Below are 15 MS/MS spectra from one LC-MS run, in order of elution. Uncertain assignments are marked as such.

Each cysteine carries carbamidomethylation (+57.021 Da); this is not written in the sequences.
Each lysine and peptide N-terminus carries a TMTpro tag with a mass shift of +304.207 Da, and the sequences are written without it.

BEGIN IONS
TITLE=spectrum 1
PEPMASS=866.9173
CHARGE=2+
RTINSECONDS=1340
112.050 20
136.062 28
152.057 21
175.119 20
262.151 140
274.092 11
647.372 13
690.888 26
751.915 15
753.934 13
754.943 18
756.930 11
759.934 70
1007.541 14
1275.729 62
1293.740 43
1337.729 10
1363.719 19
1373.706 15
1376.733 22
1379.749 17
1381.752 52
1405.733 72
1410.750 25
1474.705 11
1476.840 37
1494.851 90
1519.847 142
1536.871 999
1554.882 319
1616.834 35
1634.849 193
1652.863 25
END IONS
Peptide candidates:
1) S[Phospho]RS[Phospho]KEDSR, low
2) S[Phospho]RSKEDS[Phospho]R, very low
The doubt is over which residue is modified.
Explained peaks under the best match: y1+ 175.119 | y2+ 262.151 | y6-H3PO4+ 1007.541 | b6-H3PO4+ 1373.706

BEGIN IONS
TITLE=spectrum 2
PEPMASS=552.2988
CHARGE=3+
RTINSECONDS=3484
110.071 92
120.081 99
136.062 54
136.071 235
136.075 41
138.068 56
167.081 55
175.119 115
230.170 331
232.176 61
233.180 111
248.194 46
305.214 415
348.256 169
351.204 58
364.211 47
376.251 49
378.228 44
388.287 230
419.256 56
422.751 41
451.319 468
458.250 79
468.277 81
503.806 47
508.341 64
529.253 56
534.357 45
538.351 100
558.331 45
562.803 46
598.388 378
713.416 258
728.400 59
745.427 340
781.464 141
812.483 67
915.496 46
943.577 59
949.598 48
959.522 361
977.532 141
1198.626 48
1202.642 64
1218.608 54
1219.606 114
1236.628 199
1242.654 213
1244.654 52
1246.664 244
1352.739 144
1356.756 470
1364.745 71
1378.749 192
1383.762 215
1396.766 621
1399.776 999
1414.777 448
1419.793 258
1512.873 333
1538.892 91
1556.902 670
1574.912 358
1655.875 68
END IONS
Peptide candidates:
1) NRTS[Phospho]VDFK, moderate
2) NRT[Phospho]SVDFK, very low
The doubt is over which residue is modified.
Explained peaks under the best match: imm. F 120.081 | whole tag 305.214 | b1+ 419.256 | b5-H3PO4++ 422.751 | y1+ 451.319 | b6++ 529.253 | b2-NH3+ 558.331 | y2+ 598.388 | y3+ 713.416 | b4-H3PO4+ 745.427 | y4+ 812.483 | b6-H3PO4+ 959.522 | y7-H2O+ 1218.608 | y7-NH3+ 1219.606 | y7+ 1236.628

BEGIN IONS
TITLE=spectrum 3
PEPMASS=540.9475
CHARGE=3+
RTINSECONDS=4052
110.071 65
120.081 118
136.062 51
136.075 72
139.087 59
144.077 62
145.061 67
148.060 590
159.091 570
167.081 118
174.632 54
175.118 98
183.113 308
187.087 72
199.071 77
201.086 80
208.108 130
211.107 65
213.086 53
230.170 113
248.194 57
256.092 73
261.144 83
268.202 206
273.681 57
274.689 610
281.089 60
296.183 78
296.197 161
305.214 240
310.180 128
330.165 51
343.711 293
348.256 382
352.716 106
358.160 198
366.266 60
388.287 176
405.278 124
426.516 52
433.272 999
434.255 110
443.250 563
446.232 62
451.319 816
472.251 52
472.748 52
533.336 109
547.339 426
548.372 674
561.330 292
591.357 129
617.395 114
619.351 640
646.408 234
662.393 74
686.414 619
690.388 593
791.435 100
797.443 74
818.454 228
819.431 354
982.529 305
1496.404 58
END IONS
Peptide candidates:
1) QWAESS[Phospho]PK, high
2) QWAES[Phospho]SPK, very low
The doubt is over which residue is modified.
Explained peaks under the best match: imm. W 159.091 | internal-AE 201.086 | y2++ 274.689 | whole tag 305.214 | y4-H3PO4++ 352.716 | a1+ 405.278 | b1+ 433.272 | y1+ 451.319 | y2+ 548.372 | a2+ 591.357 | y3-H3PO4+ 617.395 | b2+ 619.351 | a3+ 662.393 | b3+ 690.388 | a4+ 791.435 | b4+ 819.431

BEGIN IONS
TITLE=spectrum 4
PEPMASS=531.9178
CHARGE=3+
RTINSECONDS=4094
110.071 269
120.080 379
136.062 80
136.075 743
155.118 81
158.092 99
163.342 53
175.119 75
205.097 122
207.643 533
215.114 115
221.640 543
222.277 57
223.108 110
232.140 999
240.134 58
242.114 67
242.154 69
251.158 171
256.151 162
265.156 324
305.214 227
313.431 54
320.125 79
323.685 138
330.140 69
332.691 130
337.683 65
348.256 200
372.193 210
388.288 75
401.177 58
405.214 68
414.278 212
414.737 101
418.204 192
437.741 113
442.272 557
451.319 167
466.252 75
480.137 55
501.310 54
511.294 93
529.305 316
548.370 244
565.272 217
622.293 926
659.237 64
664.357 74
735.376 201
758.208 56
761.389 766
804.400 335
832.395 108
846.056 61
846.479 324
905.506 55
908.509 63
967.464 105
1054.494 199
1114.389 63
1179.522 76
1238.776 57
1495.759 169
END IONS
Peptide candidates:
1) HSYS[Phospho]LGFADGR, very high
Explained peaks: imm. H 110.071 | imm. F 120.080 | imm. Y 136.075 | y1-NH3+ 158.092 | y1+ 175.119 | internal-GF 205.097 | y2-NH3+ 215.114 | b1++ 221.640 | y2+ 232.140 | b2-H2O++ 256.151 | b2++ 265.156 | whole tag 305.214 | y3-NH3+ 330.140 | b3-H2O++ 337.683 | y4-NH3+ 401.177 | a1+ 414.278 | y4+ 418.204 | b5-H3PO4++ 437.741 | b1+ 442.272 | b6-H3PO4++ 466.252 | a2+ 501.310 | b2-H2O+ 511.294 | b2+ 529.305 | y5+ 565.272 | y6+ 622.293 | y7+ 735.376 | b4-H3PO4+ 761.389 | y8-H3PO4+ 804.400 | y9-H3PO4+ 967.464 | y10-H3PO4+ 1054.494

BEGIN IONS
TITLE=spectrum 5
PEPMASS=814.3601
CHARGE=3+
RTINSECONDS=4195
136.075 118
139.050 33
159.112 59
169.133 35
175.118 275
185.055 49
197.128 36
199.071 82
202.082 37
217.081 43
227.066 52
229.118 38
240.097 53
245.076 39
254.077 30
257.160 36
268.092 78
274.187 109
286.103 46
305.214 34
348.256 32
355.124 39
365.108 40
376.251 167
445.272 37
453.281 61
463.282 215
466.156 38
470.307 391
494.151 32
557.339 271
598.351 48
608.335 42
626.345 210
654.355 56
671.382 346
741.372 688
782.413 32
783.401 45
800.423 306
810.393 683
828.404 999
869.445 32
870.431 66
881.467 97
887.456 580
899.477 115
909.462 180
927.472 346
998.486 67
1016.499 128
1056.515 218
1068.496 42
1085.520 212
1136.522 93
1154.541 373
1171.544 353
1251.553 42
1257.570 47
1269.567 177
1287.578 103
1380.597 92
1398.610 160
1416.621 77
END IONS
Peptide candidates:
1) ASYDSVEDSS[Phospho]ESENSPVVR, high
2) ASYDSVEDS[Phospho]SESENSPVVR, very low
The doubt is over which residue is modified.
Explained peaks under the best match: imm. Y 136.075 | internal-PV-CO 169.133 | y1+ 175.118 | internal-PV 197.128 | internal-ES-H2O 199.071 | internal-NS 202.082 | internal-ES 217.081 | internal-ED-H2O 227.066 | internal-VE 229.118 | internal-ED 245.076 | y2-NH3+ 257.160 | y2+ 274.187 | whole tag 305.214 | a1+ 348.256 | b1+ 376.251 | b2-H2O+ 445.272 | y4-NH3+ 453.281 | b2+ 463.282 | y4+ 470.307 | y5+ 557.339 | a3+ 598.351 | b3-H2O+ 608.335 | b3+ 626.345 | y6-NH3+ 654.355 | y6+ 671.382 | b4+ 741.372 | y7-H2O+ 782.413 | y7-NH3+ 783.401 | y7+ 800.423 | b5-H2O+ 810.393 | b5+ 828.404 | y8-H2O+ 869.445 | y8-NH3+ 870.431 | y8+ 887.456 | a6+ 899.477 | b6-H2O+ 909.462 | b6+ 927.472 | y9-H2O+ 998.486 | y9+ 1016.499 | b7+ 1056.515 | y10-H3PO4+ 1085.520 | b8+ 1171.544 | y12-H3PO4+ 1287.578 | y13-H3PO4+ 1416.621

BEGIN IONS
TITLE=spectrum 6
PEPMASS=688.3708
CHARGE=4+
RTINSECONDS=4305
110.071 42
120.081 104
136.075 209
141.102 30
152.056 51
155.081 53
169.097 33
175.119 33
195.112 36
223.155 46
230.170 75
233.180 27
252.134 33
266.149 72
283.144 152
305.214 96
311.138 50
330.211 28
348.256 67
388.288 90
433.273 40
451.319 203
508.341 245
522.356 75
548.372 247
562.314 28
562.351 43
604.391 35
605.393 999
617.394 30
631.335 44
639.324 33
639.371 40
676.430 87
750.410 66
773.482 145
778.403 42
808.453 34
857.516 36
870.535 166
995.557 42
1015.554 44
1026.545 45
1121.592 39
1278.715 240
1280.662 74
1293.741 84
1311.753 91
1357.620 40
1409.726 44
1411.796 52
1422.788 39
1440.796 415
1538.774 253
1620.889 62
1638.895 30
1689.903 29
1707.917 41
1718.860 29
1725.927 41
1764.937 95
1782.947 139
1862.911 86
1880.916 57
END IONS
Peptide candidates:
1) QES[Phospho]FTKEPTSGPPAPGK, high
Explained peaks: imm. F 120.081 | internal-PA-CO 141.102 | internal-GP 155.081 | internal-PA 169.097 | internal-PP 195.112 | internal-GPP 252.134 | internal-PPA 266.149 | whole tag 305.214 | b1+ 433.273 | y1+ 451.319 | y2+ 508.341 | b2+ 562.314 | internal-KE 562.351 | y3+ 605.393 | b3-H3PO4+ 631.335 | y4+ 676.430 | y5+ 773.482 | b4-H3PO4+ 778.403 | y6+ 870.535 | b6-H3PO4+ 1311.753 | b6+ 1409.726 | b7-H3PO4+ 1440.796 | b7+ 1538.774 | b9-H3PO4+ 1638.895 | b9-H2O+ 1718.860 | b10-H3PO4+ 1725.927 | b11-H3PO4+ 1782.947 | b11-H2O+ 1862.911 | b11+ 1880.916

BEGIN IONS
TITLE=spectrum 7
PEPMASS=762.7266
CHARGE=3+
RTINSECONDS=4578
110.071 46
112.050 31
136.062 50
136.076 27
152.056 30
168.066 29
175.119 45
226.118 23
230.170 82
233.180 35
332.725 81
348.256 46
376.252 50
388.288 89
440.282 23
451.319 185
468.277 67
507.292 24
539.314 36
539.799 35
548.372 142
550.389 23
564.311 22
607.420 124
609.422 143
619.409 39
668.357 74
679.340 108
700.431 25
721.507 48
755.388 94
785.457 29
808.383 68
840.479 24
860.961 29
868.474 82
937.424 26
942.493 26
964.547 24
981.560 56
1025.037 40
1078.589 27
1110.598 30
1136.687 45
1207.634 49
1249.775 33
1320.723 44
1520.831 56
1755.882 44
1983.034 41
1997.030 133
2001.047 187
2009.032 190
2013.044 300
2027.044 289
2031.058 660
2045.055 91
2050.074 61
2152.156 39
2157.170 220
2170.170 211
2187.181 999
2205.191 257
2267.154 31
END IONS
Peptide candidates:
1) YAESILENGSS[Phospho]SGRK, very low
2) YAESILENGS[Phospho]SSGRK, very low
3) YAESILENGSSS[Phospho]GRK, very low
The doubt is over which residue is modified.
Explained peaks under the best match: imm. Y 136.076 | y3++ 332.725 | a1+ 440.282 | y1+ 451.319 | b1+ 468.277 | b2+ 539.314 | y8-H3PO4++ 539.799 | y2+ 607.420 | b3+ 668.357 | b4+ 755.388 | a5+ 840.479 | y14-H3PO4++ 860.961 | b5+ 868.474 | y7-H3PO4+ 964.547 | b6+ 981.560 | y8-H3PO4+ 1078.589 | b7+ 1110.598 | y10-H3PO4+ 1320.723 | y12-H3PO4+ 1520.831

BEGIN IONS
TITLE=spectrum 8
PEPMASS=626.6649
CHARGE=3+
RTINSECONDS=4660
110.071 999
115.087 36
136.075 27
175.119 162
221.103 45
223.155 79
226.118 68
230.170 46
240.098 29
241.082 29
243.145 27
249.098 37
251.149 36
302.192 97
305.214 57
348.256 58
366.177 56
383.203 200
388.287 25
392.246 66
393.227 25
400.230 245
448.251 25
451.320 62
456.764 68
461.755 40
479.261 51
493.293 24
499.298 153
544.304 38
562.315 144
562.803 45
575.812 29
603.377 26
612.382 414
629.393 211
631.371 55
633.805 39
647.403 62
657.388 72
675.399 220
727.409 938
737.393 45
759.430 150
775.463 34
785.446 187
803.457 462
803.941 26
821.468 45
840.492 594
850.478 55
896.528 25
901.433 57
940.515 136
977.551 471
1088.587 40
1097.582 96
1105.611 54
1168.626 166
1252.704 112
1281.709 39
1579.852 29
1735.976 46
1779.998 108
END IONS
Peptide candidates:
1) STS[Phospho]IQHIDIVPQR, very high
Explained peaks: imm. H 110.071 | y1+ 175.119 | internal-HI-CO 223.155 | internal-PQ 226.118 | internal-HI 251.149 | whole tag 305.214 | internal-HID 366.177 | y3-NH3+ 383.203 | b1+ 392.246 | y3+ 400.230 | internal-HIDI 479.261 | b2+ 493.293 | y4+ 499.298 | y9-H2O++ 544.304 | b3-H3PO4+ 562.315 | y5+ 612.382 | b8++ 633.805 | b4-H3PO4+ 675.399 | y6+ 727.409 | b5-H3PO4+ 803.457 | y7+ 840.492 | b5+ 901.433 | b6-H3PO4+ 940.515 | y8+ 977.551 | y9-NH3+ 1088.587 | y9+ 1105.611 | b8-H3PO4+ 1168.626 | b9-H3PO4+ 1281.709

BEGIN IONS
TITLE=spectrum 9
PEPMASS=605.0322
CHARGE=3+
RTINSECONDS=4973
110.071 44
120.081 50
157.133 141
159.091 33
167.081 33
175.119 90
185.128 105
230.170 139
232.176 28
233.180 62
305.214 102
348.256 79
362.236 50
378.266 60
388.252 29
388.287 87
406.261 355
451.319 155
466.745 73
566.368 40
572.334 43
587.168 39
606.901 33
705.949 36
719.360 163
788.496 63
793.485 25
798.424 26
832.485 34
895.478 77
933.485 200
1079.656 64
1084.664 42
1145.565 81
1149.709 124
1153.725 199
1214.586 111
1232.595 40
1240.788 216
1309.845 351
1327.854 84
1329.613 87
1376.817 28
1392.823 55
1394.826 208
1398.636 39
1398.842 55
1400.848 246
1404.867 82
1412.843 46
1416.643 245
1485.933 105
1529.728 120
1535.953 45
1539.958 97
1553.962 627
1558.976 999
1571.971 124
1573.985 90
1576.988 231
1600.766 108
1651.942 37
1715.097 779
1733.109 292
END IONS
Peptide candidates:
1) TPS[Phospho]FLKK, high
Explained peaks: imm. F 120.081 | whole tag 305.214 | a1+ 378.266 | b1+ 406.261 | y1+ 451.319 | b3-H3PO4+ 572.334 | y5-H3PO4++ 606.901 | b5-H3PO4+ 832.485 | y6-H3PO4+ 1309.845

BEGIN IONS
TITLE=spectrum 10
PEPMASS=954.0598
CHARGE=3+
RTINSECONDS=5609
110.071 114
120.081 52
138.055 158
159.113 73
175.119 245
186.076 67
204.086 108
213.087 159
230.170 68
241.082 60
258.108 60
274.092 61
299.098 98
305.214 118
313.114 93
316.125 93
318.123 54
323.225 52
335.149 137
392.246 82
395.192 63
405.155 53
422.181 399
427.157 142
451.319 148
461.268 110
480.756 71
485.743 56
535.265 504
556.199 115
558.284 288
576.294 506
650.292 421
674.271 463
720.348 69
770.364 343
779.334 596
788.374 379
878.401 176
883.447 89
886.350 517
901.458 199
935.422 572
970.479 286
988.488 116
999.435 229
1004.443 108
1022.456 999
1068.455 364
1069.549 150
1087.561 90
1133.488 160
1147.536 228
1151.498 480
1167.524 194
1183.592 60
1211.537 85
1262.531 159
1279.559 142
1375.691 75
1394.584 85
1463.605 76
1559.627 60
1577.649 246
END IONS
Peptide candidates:
1) SS[Phospho]DPDLSVNS[Phospho]DQESGVEDLSCR, high
Explained peaks: y1+ 175.119 | internal-DP 213.087 | internal-QE 258.108 | whole tag 305.214 | y2-NH3+ 318.123 | y2+ 335.149 | b1+ 392.246 | y3-NH3+ 405.155 | y3+ 422.181 | b2-H3PO4+ 461.268 | y4+ 535.265 | b3-H3PO4+ 576.294 | y5+ 650.292 | b3+ 674.271 | y6+ 779.334 | b5-H3PO4+ 788.374 | y7+ 878.401 | b5+ 886.350 | b6-H3PO4+ 901.458 | y8+ 935.422 | b7-H3PO4+ 988.488 | b6+ 999.435 | y9-H2O+ 1004.443 | y9+ 1022.456 | b7-H2O+ 1068.455 | b8-H3PO4+ 1087.561 | y10-H2O+ 1133.488 | y10+ 1151.498 | b8-H2O+ 1167.524 | y11-NH3+ 1262.531 | y11+ 1279.559 | y12+ 1394.584 | y13-H3PO4+ 1463.605 | y14-H3PO4+ 1577.649

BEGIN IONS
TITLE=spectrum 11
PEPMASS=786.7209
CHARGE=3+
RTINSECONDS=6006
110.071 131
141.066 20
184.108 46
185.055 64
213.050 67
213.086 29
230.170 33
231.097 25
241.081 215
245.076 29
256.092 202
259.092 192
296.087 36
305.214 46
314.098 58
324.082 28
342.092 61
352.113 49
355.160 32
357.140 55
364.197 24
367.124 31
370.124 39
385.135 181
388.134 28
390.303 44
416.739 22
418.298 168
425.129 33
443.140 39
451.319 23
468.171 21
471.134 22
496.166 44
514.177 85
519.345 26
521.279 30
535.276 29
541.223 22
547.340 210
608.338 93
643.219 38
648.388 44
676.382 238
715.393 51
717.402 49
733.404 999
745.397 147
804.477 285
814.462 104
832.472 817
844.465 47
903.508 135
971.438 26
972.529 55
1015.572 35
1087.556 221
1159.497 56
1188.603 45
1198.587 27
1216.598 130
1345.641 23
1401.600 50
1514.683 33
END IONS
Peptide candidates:
1) AMTHVINQGMAMYWGTSR, high
Explained peaks: imm. H 110.071 | whole tag 305.214 | b4-H2O++ 364.197 | b3+ 608.338 | a4+ 717.402 | b4+ 745.397 | b5+ 844.465 | y8+ 971.438 | y10+ 1159.497 | y12+ 1401.600 | y13+ 1514.683

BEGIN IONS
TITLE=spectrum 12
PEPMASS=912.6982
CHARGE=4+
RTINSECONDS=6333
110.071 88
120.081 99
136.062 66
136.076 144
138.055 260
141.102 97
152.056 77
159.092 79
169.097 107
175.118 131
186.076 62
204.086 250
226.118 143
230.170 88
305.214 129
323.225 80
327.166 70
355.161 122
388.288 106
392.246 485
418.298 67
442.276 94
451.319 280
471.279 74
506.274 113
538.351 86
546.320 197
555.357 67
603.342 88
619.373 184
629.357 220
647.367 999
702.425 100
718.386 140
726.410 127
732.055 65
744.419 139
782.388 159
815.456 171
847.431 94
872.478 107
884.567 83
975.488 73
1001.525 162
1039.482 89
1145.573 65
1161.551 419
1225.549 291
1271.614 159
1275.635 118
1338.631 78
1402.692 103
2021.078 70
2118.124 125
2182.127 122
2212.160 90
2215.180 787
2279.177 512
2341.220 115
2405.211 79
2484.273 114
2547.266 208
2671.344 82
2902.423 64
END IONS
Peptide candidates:
1) SPGTPAGEGSGS[Phospho]PPKWQIGEQEFEALM[Oxidation]R, very high
Explained peaks: imm. F 120.081 | internal-PA-CO 141.102 | imm. W 159.092 | internal-PA 169.097 | y1+ 175.118 | internal-PAG 226.118 | whole tag 305.214 | internal-GTPA 327.166 | internal-PAGE 355.161 | b1+ 392.246 | y4-CH4SO+ 442.276 | y4+ 506.274 | b3+ 546.320 | a4+ 619.373 | b4-H2O+ 629.357 | b4+ 647.367 | y6-CH4SO+ 718.386 | b5-H2O+ 726.410 | b5+ 744.419 | y6+ 782.388 | b6+ 815.456 | y7-CH4SO+ 847.431 | b7+ 872.478 | y8-CH4SO+ 975.488 | b8+ 1001.525 | y8+ 1039.482 | b10+ 1145.573 | y10-CH4SO+ 1161.551 | y10+ 1225.549 | b12-H3PO4+ 1271.614 | y11+ 1338.631 | y12-CH4SO+ 1402.692 | y14-CH4SO+ 2021.078 | y15-CH4SO+ 2118.124 | y15+ 2182.127 | b17-H3PO4+ 2212.160 | y16-CH4SO+ 2215.180 | y16+ 2279.177 | b18-H2O+ 2405.211

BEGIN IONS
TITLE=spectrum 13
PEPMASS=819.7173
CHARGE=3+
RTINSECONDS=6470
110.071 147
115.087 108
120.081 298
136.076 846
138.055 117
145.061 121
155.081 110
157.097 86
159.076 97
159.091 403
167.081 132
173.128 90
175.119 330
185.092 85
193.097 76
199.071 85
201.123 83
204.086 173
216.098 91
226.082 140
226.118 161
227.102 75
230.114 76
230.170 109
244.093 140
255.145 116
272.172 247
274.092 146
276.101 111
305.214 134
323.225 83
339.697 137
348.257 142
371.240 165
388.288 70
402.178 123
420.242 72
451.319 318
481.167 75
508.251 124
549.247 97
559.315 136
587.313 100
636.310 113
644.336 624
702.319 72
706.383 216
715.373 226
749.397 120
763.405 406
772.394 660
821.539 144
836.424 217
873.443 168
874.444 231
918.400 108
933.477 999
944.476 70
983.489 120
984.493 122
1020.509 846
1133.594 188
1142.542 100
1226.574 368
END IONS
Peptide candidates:
1) NAS[Phospho]FGGYNELSPSLQGFER, very high
Explained peaks: imm. F 120.081 | imm. Y 136.076 | internal-SP-CO 157.097 | internal-SP-H2O 167.081 | internal-LS-CO 173.128 | y1+ 175.119 | internal-SP 185.092 | internal-LS 201.123 | internal-NE-CO 216.098 | internal-NE-H2O 226.082 | y3++ 226.118 | internal-NE 244.093 | whole tag 305.214 | y4+ 508.251 | b3-H3PO4+ 559.315 | y5+ 636.310 | b4-H3PO4+ 706.383 | y6+ 749.397 | b5-H3PO4+ 763.405 | y7+ 836.424 | b6+ 918.400 | y8+ 933.477 | b7-H3PO4+ 983.489 | b7-H3PO4+ M+1 984.493 | y9+ 1020.509 | y10+ 1133.594 | b9-H3PO4+ 1226.574

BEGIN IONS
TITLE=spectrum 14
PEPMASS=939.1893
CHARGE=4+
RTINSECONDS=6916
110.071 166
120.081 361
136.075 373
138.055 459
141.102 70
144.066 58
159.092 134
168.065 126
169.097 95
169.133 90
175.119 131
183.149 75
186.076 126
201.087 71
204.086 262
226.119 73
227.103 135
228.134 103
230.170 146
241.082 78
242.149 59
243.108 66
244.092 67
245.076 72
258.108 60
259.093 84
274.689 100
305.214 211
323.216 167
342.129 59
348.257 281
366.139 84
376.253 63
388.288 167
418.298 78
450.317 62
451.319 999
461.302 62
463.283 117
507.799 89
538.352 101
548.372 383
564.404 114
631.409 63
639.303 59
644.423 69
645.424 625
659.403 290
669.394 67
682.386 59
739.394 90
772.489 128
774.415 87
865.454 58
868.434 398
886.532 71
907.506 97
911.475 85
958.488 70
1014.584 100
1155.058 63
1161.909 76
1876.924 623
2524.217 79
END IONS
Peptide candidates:
1) SAPVLNQIFEEGES[Phospho]DDEFDMDENLPPK, high
Explained peaks: imm. F 120.081 | y2++ 274.689 | whole tag 305.214 | y3++ 323.216 | y1+ 451.319 | b2+ 463.283 | y2+ 548.372 | a4+ 631.409 | y3+ 645.424 | b4+ 659.403 | b5+ 772.489 | b6+ 886.532 | b7+ 1014.584

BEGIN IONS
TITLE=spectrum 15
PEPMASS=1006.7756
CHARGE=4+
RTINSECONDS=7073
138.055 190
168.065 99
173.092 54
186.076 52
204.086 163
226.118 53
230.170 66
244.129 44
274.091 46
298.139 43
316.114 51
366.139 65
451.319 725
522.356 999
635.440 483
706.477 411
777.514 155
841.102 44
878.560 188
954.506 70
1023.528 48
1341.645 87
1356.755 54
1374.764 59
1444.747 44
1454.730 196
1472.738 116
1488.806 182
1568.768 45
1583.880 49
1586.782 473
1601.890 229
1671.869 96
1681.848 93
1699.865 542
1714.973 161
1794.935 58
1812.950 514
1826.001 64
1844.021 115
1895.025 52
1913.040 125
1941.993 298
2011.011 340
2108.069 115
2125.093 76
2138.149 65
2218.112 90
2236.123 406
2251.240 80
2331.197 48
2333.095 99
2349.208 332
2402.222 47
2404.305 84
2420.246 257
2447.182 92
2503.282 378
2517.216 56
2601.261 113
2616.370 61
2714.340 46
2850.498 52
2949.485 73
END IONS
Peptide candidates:
1) RLS[Phospho]NVSSSGSINLLES[Phospho]PQLATLAEDVTAALAK, moderate
2) RLSNVS[Phospho]SSGSINLLES[Phospho]PQLATLAEDVTAALAK, very low
3) RLSNVSS[Phospho]SGSINLLES[Phospho]PQLATLAEDVTAALAK, very low
4) RLSNVSSS[Phospho]GSINLLES[Phospho]PQLATLAEDVTAALAK, very low
The doubt is over which residue is modified.
Explained peaks under the best match: internal-AT 173.092 | internal-PQ 226.118 | internal-TAA 244.129 | internal-AED 316.114 | y1+ 451.319 | y2+ 522.356 | y3+ 635.440 | y4+ 706.477 | y5+ 777.514 | y6+ 878.560 | b5+ 954.506 | b6-H2O+ 1023.528 | b10-H2O+ 1341.645 | b11-H3PO4+ 1374.764 | a11+ 1444.747 | b11-H2O+ 1454.730 | b11+ 1472.738 | b12-H3PO4+ 1488.806 | b12-H2O+ 1568.768 | b12+ 1586.782 | b13-H3PO4+ 1601.890 | a13+ 1671.869 | b13-H2O+ 1681.848 | b13+ 1699.865 | b14-H3PO4+ 1714.973 | b14-H2O+ 1794.935 | b14+ 1812.950 | b15-H3PO4+ 1844.021 | b15+ 1941.993 | b16-H3PO4+ 2011.011 | b17-H3PO4+ 2108.069 | b18-H3PO4+ 2236.123 | b19-H3PO4+ 2349.208 | b20-H3PO4+ 2420.246 | b19+ 2447.182 | b21-H2O+ 2601.261 | b22-H2O+ 2714.340 | b25-H3PO4+ 2949.485

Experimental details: Sample: Rattus norvegicus. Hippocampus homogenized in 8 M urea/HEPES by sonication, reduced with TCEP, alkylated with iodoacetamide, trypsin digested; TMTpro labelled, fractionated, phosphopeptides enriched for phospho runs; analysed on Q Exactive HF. Experimental condition: material: hippocampus; time: aged (70 weeks old at start); extract: phosphopeptide enrichment; tmt mix: ethanol gavage and water gavage rats; fraction: 11. Proteolytic enzyme: trypsin. The spectra were recorded on Q Exactive HF.